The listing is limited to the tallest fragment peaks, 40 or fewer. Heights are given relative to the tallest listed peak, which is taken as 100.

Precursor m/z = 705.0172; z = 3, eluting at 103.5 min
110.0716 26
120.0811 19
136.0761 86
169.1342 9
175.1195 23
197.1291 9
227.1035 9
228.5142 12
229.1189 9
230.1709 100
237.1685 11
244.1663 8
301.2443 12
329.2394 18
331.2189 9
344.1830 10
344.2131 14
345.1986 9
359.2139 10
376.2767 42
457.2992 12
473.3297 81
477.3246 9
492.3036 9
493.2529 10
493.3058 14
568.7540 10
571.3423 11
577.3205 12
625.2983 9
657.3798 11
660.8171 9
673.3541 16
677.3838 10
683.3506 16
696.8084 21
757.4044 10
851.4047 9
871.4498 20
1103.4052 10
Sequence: (+229.16)-NINADNIDYSAAEGFNR (90%)
Mods: a TMT 6/10/11-plex tag on the N-terminus; Molecular formula: C87[13C]4H138N25[15N]O32; Monoisotopic mass: 2112.0075 Da; Mass error: +10.5 ppm; Intensity explained: 42%; Backbone bonds with an ion: 8 of 16; Protein: Vacuolar basic amino acid transporter VSB1 (VSB1, P53273); Residues: 716-732; Protein's organism: Saccharomyces cerevisiae; Measured neutral mass: 2112.030 Da; Residues the ladder does not order: A4-D5, I7-Y9, S10-E13, G14-N16
Peak identities:
110.0716 26 ?
120.0811 19 imm(F)
136.0761 86 imm(Y)
169.1342 9 ?
175.1195 23 y1
197.1291 9 ?
227.1035 9 ?
228.5142 12 ?
229.1189 9 ?
230.1709 100 tag ion
237.1685 11 ?
244.1663 8 ?
301.2443 12 ?
329.2394 18 ?
331.2189 9 ?
344.1830 10 ?
344.2131 14 b1
345.1986 9 ?
359.2139 10 ?
376.2767 42 ?
457.2992 12 b2
473.3297 81 ?
477.3246 9 ?
492.3036 9 ?
493.2529 10 y4
493.3058 14 ?
568.7540 10 ?
571.3423 11 b3
577.3205 12 ?
625.2983 9 ?
657.3798 11 ?
660.8171 9 ?
673.3541 16 ?
677.3838 10 ?
683.3506 16 ?
696.8084 21 ?
757.4044 10 b5
851.4047 9 y8
871.4498 20 b6
1103.4052 10 ?

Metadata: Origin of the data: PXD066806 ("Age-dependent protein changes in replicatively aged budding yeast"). organism=Saccharomyces cerevisiae. The study asks which nuclear proteins change in abundance in the earliest stages of replicative aging in budding yeast. Nuclei from young daughter cells (about 0-2 generations) and moderately aged mother cells (about 6-7 generations) from mini-chemostat aging devices were compared by TMT proteomics, with 5 biological replicates per group multiplexed together. Sample conditions: strain: BY4743 (diploid); material: isolated nuclei. The enzyme used for digestion was trypsin. Mass spectrometer used: Q Exactive.